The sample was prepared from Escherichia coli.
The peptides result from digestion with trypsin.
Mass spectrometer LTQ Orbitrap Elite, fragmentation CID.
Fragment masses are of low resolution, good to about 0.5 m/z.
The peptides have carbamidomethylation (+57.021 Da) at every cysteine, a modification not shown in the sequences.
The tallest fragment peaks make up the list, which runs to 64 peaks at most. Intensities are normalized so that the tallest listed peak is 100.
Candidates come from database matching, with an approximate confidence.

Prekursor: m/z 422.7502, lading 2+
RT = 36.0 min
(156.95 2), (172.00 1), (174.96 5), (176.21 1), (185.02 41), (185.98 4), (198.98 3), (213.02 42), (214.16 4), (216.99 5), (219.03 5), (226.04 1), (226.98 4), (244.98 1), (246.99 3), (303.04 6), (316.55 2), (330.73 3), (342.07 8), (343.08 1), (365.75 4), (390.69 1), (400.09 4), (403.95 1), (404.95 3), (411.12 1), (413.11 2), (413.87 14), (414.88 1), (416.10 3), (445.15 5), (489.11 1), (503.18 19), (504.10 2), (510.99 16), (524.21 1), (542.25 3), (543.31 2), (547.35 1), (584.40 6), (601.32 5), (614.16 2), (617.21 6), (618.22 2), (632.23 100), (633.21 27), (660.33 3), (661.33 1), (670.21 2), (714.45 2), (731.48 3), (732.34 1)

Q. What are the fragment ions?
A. 174.96 y1 | 303.04 y2 | 416.10 y3 | 503.18 y4 | 632.23 y5 | 213.02 b2 | 342.07 b3 | 542.25 b5 | 670.21 b6 | 614.16 y5-H2O | 185.02 a2 | 413.87 prec-H2O²⁺ | 504.10 y4 isotope | 543.31 b5 isotope | 633.21 y5 isotope

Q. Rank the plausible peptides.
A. LVESLQR
Assignment confidence: 99%

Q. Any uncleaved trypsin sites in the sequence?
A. None present.

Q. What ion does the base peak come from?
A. m/z 632.23 is identified as y5, representing the last 5 residues (ESLQR), charge 1+.

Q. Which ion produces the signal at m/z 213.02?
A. m/z 213.02 is b2: the first 2 residues (LV), charge 1+.